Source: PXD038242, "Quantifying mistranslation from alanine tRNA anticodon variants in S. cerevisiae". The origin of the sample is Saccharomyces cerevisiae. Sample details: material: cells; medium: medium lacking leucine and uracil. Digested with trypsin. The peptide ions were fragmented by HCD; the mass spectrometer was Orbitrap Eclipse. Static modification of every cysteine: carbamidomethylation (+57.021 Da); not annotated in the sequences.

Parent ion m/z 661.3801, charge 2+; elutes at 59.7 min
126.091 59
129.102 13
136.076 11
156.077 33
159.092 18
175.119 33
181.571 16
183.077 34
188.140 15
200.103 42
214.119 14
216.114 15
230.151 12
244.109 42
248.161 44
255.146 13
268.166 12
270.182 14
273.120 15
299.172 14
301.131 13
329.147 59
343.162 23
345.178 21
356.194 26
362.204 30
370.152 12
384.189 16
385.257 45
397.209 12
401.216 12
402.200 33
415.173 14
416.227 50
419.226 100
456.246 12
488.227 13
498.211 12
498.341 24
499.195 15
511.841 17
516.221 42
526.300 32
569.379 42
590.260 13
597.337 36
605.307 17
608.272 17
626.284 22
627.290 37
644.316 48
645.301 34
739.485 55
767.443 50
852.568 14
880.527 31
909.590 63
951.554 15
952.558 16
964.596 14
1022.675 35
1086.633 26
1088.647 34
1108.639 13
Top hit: VNDLLK[Acetyl]AGITVH
Certainty: almost certain
Molecular formula: C59H100N16O18; Intensity explained: 22%; Bond coverage: 9 of 11; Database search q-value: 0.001; From protein: Protein SLY1 (SLY1, P22213); Species: Saccharomyces cerevisiae; Observed mass: 1320.746 Da; Peptide ends: one end was not made by the enzyme; Order taken from the database: V1-N2, G8-I9
Ion assignments: 156.077: y1 | 255.146: y2 | 356.194: y3 | 526.300: y5 | 597.337: y6 | 299.172: y6(2+) | 767.443: y7 | 880.527: y8 | 1108.639: y10 | 214.119: b2 | 329.147: b3 | 126.091: immonium K(ac)-17